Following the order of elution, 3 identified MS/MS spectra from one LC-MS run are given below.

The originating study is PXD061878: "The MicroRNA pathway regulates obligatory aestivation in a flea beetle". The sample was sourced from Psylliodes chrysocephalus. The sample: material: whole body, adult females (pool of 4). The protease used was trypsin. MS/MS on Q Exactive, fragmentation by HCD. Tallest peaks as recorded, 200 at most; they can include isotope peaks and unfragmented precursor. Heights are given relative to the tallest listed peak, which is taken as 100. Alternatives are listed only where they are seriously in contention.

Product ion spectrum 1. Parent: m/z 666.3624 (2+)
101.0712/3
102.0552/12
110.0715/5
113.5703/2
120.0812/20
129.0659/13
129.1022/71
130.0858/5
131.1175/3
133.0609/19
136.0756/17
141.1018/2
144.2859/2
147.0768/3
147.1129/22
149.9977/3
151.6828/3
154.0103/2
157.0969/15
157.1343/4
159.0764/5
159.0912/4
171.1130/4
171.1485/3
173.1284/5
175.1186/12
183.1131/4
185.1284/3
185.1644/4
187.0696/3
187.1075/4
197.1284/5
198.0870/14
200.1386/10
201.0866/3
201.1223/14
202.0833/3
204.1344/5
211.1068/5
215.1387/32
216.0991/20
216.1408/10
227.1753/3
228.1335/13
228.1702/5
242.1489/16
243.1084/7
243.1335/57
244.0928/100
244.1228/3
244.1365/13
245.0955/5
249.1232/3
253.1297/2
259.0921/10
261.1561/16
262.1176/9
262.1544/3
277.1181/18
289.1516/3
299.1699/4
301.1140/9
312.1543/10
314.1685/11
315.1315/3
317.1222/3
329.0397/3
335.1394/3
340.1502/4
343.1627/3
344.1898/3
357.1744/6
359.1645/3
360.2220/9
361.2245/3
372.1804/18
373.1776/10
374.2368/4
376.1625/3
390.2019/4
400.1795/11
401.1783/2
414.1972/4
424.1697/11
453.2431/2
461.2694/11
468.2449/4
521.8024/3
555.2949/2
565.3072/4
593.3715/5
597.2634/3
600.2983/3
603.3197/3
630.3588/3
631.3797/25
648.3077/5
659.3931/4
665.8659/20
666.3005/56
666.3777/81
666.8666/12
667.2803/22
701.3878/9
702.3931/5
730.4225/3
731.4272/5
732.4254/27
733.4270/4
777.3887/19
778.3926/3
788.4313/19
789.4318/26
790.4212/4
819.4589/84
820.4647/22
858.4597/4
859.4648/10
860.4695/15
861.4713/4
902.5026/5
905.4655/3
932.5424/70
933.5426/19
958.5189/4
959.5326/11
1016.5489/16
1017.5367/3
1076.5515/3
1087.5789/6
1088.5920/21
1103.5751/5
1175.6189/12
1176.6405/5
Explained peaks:
147.1129: y1 +K
374.2368: y4 +GAV
461.2694: y5 +S
631.3797: y7 +GL
732.4254: y8 +T
819.4589: y9 +S
932.5424: y10 +I
1175.6189: y12 +N(+0.98)Q
157.0969: b2 +GV
400.1795: b4 +N(+0.98)Q
600.2983: b6 +IS
130.0858: y1-NH3
228.1702: y2-H2O
521.8024: y11-H2O²⁺
129.1022: a2
198.0870: SGA-H2O internal
216.0991: SGA internal
228.1335: GAV internal
343.1627: VN(+0.98)Q internal
357.1744: N(+0.98)QI internal
101.0712: Imm-Q
733.4270: y8 isotope
820.4647: y9 isotope
933.5426: y10 isotope
ID: GVN(+0.98)QISTGLSGAVK (highly likely); alternatively GVNQ(+0.98)ISTGLSGAVK (less likely)
Positional isomers that this scan does not fully resolve.
Theoretical neutral mass: 1330.7092 Da
Residues whose order the peaks leave open: G1-V2, N3-Q4, G8-L9, G11-V13

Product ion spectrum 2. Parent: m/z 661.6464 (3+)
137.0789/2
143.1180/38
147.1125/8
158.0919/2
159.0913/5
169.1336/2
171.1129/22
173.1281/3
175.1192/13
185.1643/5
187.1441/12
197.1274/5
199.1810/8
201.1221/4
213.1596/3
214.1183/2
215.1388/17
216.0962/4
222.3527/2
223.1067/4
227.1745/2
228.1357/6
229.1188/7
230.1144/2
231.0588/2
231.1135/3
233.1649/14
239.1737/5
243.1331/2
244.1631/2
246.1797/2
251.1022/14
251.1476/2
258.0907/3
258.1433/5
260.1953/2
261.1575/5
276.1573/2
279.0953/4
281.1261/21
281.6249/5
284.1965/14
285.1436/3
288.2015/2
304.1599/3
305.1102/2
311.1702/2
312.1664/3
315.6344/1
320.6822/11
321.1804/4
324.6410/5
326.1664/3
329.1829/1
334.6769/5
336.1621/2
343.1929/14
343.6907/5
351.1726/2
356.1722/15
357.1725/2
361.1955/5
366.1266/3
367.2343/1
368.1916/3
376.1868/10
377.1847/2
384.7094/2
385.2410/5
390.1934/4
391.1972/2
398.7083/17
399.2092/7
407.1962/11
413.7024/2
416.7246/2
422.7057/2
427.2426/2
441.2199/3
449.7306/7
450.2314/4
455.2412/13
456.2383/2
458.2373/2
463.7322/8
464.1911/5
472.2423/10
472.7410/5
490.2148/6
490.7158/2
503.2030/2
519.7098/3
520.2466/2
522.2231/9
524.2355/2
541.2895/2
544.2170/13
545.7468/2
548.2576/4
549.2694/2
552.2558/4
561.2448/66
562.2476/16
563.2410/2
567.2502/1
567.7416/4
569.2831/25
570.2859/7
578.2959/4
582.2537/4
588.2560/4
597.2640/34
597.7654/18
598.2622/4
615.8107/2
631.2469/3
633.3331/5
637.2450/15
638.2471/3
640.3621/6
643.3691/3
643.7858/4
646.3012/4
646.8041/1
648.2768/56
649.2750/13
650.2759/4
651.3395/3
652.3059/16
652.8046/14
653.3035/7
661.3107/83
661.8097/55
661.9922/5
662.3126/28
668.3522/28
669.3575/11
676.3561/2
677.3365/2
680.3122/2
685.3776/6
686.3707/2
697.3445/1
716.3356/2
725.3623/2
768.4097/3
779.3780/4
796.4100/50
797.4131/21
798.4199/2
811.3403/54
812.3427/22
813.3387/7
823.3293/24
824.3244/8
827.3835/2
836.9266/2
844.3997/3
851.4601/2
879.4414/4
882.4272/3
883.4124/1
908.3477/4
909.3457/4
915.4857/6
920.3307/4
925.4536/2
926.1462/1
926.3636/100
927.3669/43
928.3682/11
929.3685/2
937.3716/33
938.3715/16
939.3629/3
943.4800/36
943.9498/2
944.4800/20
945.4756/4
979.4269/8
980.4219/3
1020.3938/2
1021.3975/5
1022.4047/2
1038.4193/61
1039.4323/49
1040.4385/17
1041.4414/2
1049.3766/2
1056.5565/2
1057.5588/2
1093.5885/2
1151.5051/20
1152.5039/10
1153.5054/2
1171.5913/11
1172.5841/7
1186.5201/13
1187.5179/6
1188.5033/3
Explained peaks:
175.1192: y1 +R
304.1599: y2 +E
464.1911: y3 +C(+57.02)
561.2448: y4 +P
281.1261: y4²⁺
648.2768: y5 +S
324.6410: y5²⁺
811.3403: y6 +Y
926.3636: y7 +D
1186.5201: y9 +FI
356.1722: b3 +FAH
455.2412: b4 +V
569.2831: b5 +N
285.1436: b5²⁺
668.3522: b6 +V
334.6769: b6²⁺
796.4100: b7 +Q
398.7083: b7²⁺
943.4800: b8 +F
472.2423: b8²⁺
1056.5565: b9 +I
1171.5913: b10 +D
158.0919: y1-NH3
544.2170: y4-NH3
631.2469: y5-NH3
315.6344: y5-H2O²⁺
908.3477: y7-H2O
909.3457: y7-NH3
552.2558: b5-NH3
326.1664: b6-NH3²⁺
779.3780: b7-NH3
390.1934: b7-NH3²⁺
463.7322: b8-NH3²⁺
427.2426: a4
541.2895: a5
768.4097: a7
915.4857: a8
661.3107: precursor³⁺
201.1221: ID-CO internal
214.1183: VN internal
223.1067: YS-CO internal
228.1357: VQ internal
229.1188: ID internal
233.1649: FI-CO internal
251.1022: YS internal
258.0907: PC(+57.02) internal
261.1575: FI internal
279.0953: DY internal
366.1266: DYS internal
376.1868: FID internal
281.6249: y4²⁺ isotope
357.1725: b3 isotope
399.2092: b7²⁺ isotope
472.7410: b8²⁺ isotope
562.2476: y4 isotope
570.2859: b5 isotope
649.2750: y5 isotope
650.2759: y5 2nd isotope
669.3575: b6 isotope
797.4131: b7 isotope
798.4199: b7 2nd isotope
812.3427: y6 isotope
813.3387: y6 2nd isotope
927.3669: y7 isotope
928.3682: y7 2nd isotope
929.3685: y7 3rd isotope
944.4800: b8 isotope
945.4756: b8 2nd isotope
1057.5588: b9 isotope
1187.5179: y9 isotope
ID: FAHVNVQFIDYSPC(+57.02)ER picked at isotope +1 (almost certain)
Theoretical neutral mass: 1980.9152 Da
Residues whose order the peaks leave open: F1-H3

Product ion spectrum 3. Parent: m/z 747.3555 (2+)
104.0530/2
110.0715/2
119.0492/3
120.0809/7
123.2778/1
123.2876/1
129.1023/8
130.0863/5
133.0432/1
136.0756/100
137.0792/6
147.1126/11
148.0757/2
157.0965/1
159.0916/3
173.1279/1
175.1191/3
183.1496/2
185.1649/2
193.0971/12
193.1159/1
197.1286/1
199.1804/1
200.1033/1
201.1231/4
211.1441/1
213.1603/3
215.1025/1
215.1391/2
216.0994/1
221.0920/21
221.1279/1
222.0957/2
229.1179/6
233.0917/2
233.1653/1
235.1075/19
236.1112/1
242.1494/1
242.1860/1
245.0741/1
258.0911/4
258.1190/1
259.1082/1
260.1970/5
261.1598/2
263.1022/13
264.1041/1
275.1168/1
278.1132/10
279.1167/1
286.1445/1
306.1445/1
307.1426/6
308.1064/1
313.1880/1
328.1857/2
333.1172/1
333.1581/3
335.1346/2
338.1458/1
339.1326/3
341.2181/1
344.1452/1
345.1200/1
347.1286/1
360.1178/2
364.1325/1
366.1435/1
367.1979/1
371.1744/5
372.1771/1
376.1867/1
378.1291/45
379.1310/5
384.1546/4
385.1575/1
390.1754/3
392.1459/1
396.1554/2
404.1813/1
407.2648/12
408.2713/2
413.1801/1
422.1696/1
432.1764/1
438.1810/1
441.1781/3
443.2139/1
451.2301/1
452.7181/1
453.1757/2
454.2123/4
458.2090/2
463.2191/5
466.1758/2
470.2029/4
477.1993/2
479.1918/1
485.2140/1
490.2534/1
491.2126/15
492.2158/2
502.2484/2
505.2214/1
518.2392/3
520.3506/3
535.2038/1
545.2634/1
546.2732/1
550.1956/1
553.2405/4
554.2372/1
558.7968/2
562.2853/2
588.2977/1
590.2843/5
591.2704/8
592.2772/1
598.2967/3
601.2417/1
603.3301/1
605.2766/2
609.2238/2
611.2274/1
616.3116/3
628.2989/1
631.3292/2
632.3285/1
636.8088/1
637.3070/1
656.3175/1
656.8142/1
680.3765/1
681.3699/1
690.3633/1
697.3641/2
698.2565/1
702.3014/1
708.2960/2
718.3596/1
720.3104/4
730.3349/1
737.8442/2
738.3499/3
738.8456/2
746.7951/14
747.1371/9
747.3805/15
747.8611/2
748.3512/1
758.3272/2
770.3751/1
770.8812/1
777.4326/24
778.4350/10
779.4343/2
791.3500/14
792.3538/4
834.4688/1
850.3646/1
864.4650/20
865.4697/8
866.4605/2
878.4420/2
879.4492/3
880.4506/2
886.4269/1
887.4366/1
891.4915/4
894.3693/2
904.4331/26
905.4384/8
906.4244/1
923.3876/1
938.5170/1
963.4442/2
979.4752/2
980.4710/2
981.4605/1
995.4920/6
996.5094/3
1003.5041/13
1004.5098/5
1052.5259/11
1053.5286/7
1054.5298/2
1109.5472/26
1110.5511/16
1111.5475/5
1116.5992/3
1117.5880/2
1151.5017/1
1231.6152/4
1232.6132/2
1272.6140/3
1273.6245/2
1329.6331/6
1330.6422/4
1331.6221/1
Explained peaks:
147.1126: y1 +K
260.1970: y2 +L
407.2648: y3 +F
520.3506: y4 +I
680.3765: y5 +C(+57.02)
777.4326: y6 +P
864.4650: y7 +S
1052.5259: y9 +GM
1109.5472: y10 +G
1272.6140: y11 +Y
636.8088: y11²⁺
1329.6331: y12 +G
221.0920: b2 +YG
384.1546: b3 +Y
441.1781: b4 +G
129.1023: y1-H2O
130.0863: y1-NH3
242.1860: y2-H2O
546.2732: y10-H2O²⁺
628.2989: y11-NH3²⁺
656.3175: y12-H2O²⁺
366.1435: b3-H2O
611.2274: b6-H2O
698.2565: b7-H2O
193.0971: a2
413.1801: a4
737.8442: precursor-H2O²⁺
233.1653: IF-CO internal
258.0911: PC(+57.02) internal
261.1598: IF internal
278.1132: GYG internal
335.1346: GYGG internal
345.1200: SPC(+57.02) internal
371.1744: PC(+57.02)I internal
458.2090: SPC(+57.02)I internal
518.2392: PC(+57.02)IF internal
631.3292: PC(+57.02)IFL internal
104.0530: Imm-M
120.0809: Imm-F
133.0432: Imm-C(cam)
136.0756: Imm-Y
137.0792: Imm-Y isotope
222.0957: b2 isotope
279.1167: GYG internal isotope
372.1771: PC(+57.02)I internal isotope
385.1575: b3 isotope
408.2713: y3 isotope
632.3285: PC(+57.02)IFL internal isotope
637.3070: y11²⁺ isotope
656.8142: y12-H2O²⁺ isotope
738.3499: precursor-H2O²⁺ isotope
738.8456: precursor-H2O²⁺ 2nd isotope
778.4350: y6 isotope
779.4343: y6 2nd isotope
865.4697: y7 isotope
1053.5286: y9 isotope
1054.5298: y9 2nd isotope
1110.5511: y10 isotope
1111.5475: y10 2nd isotope
1273.6245: y11 isotope
1330.6422: y12 isotope
ID: YGYGGMSPC(+57.02)IFLK picked at isotope +1 (almost certain)
Theoretical neutral mass: 1491.6890 Da
Residues whose order the peaks leave open: G5-M6